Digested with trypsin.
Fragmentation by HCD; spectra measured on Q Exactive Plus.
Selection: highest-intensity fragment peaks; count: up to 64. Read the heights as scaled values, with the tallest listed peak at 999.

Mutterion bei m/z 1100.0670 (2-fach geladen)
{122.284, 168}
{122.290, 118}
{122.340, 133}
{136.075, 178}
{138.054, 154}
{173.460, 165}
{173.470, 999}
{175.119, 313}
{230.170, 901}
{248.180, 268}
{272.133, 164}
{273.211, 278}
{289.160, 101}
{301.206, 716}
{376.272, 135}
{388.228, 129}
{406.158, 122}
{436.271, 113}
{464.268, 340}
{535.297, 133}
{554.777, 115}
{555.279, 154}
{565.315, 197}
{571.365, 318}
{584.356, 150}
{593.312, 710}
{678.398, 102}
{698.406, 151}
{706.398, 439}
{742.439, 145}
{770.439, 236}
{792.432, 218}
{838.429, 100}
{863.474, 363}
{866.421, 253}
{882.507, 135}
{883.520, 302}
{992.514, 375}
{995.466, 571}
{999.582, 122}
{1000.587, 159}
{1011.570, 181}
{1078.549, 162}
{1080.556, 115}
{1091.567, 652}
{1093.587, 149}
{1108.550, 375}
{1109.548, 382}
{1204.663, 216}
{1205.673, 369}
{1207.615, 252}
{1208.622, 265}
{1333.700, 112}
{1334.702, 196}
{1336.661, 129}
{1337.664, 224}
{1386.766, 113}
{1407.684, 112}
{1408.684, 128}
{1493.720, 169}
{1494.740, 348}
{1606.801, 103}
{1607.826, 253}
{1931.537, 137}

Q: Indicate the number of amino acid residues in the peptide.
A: Peptide length = 17 residues.

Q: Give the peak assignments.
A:
y1: 175.119
y2: 289.160
y3: 388.228
y4: 535.297
y7: 792.432
y8: 863.474
y9: 992.514
y10: 1091.567
y11: 1204.663
y12: 1333.700
y13: 1493.720
y14: 1606.801
b1: 301.206
b2: 464.268
b3: 593.312
b4: 706.398
b5: 866.421
b6: 995.466
b7: 1108.550
b8: 1207.615
b9: 1336.661
b10: 1407.684
y2-NH3: 272.133
a1: 273.211
a2: 436.271
a3: 565.315
a4: 678.398
a5: 838.429
a7: 1080.556
imm Y: 136.075
intact tag: 230.170
b7 M+1: 1109.548
b8 M+1: 1208.622
b10 M+1: 1408.684

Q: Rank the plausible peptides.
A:
  (tmt)-AYELC(cam)ELVEAGTVFVNR, 0.99

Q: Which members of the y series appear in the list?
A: y1, y2, y3, y4, y7, y8, y9, y10, y11, y12, y13 and y14.

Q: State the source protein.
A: aldehyde dehydrogenase (NAD(+)) (CTHT_0031090, G0S486, Chaetomium thermophilum), residues 407 to 423.

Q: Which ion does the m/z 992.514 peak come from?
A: Identity of m/z 992.514: y9 - the last 9 residues (EAGTVFVNR), charge 1+.